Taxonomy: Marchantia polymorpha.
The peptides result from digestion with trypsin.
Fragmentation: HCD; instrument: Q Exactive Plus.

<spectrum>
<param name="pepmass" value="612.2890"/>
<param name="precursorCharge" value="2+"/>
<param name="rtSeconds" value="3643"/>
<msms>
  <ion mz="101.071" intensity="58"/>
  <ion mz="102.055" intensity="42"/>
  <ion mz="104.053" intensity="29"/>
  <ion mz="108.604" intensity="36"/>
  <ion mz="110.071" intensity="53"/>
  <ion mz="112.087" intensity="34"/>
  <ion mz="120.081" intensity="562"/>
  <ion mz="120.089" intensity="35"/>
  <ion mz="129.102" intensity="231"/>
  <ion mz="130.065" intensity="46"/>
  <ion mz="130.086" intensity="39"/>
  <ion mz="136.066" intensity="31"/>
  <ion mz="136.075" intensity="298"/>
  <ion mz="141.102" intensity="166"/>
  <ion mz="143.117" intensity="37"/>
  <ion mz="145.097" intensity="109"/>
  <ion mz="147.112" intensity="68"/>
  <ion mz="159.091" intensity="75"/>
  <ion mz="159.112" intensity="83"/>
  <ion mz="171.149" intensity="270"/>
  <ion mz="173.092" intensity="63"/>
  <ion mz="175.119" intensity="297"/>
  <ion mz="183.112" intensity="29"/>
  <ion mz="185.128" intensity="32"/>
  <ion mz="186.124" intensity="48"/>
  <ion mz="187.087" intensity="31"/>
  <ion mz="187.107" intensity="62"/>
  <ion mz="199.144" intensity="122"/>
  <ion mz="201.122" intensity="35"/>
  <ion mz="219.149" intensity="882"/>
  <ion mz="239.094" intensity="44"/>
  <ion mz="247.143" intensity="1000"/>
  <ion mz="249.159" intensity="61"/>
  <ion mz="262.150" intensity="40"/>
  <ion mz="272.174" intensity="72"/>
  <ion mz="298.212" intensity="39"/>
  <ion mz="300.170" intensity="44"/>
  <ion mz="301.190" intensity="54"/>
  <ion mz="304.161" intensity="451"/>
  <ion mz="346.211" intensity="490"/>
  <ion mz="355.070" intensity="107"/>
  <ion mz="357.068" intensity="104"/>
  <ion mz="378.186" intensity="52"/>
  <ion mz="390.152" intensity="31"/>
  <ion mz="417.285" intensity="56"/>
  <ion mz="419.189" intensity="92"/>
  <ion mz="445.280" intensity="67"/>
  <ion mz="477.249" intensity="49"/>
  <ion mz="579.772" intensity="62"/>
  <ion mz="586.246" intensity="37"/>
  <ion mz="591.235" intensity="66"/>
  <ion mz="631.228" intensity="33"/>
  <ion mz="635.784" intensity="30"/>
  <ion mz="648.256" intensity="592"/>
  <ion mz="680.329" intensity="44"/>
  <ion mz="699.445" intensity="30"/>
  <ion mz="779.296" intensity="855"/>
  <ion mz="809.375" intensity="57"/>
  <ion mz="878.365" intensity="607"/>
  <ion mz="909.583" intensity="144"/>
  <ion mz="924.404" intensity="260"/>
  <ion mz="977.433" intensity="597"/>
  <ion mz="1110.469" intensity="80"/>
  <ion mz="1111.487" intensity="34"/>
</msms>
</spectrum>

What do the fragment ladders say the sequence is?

Precursor m/z 612.2890, charge 2+, neutral mass 1222.563 Da.

y series, C-terminal end first, starting from the mass of water plus a proton (19.018):
y1 175.119: +156.101 = R
y2 304.161: +129.042 = E
y3 419.189: +115.028 = D
y5 591.235: +172.046 = perhaps D + G (order unknown)
y6 648.256: +57.021 = G
y7 779.296: +131.040 = M
y8 878.365: +99.069 = V
y9 977.433: +99.068 = V
Interval from the last y ion to the full peptide (MH+): 246.14 = perhaps F + V (order unknown)

b series, read from the N-terminus, beginning at a proton (1.007):
b2 247.143: +246.136 = perhaps F + V (order unknown)
b3 346.211: +99.068 = V
b4 445.280: +99.069 = V

Partial sequence: [246.136]VVMG[172.046]DER.

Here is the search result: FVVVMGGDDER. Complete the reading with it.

Gap 246.136 -> FV (246.137)
Gap 172.046 -> GD (172.048)
Total: 1222.565 Da calculated, 1222.563 Da from the precursor.

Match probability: 99%
Assignments: 247.143 b2, 219.149 a2, 779.296 y7, 878.365 y8, 977.433 y9, 648.256 y6, 120.081 immonium F, 346.211 b3, 304.161 y2, 175.119 y1, 171.149 int. VV-CO, 199.144 int. VV, 419.189 y3, 445.280 b4, 591.235 y5, 417.285 a4, 102.055 immonium E, 298.212 int. VVV, 112.087 immonium R-NH3, 631.228 y6-NH3, 390.152 y7++, 104.053 immonium M